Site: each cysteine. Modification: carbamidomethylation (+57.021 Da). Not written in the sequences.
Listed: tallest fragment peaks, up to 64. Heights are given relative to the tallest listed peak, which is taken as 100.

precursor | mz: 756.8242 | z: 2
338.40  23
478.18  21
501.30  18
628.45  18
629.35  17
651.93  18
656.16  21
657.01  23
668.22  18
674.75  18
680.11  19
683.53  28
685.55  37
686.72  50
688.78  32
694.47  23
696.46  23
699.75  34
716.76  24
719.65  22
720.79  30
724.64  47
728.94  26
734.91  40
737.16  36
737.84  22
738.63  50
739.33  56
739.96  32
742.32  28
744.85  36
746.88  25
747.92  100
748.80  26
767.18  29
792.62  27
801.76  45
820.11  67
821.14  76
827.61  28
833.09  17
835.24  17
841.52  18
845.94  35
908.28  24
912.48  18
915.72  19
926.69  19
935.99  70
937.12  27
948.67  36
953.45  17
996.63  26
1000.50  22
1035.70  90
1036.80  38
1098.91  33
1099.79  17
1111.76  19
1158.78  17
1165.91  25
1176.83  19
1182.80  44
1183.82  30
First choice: NSEFSFDNAYYR
How sure: almost certain, 99%
Theoretical neutral mass: 1511.6317 Da
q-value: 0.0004
Precursor neutral mass: 1511.634 Da
Order not shown by the fragments: N1-E3, N8-Y10, Y11-R12
Interpreted peaks: y2 338.40; y5 686.72; b6-H2O 694.47; precursor-H2O++ 747.92; y6 801.76; b7 827.61; y7 948.67; y8 1035.70; y8 M+1 1036.80; y9 1182.80; y9 M+1 1183.82

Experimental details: The sample comes from Selaginella moellendorffii. Experimental condition: run type: fraction series; material: green tissue; extract: native protein extract, size exclusion chromatography; fraction: SEC fraction 33. Protease: trypsin. Instrument for these spectra: Orbitrap Fusion Lumos. Fragment m/z values are accurate only to about 0.5.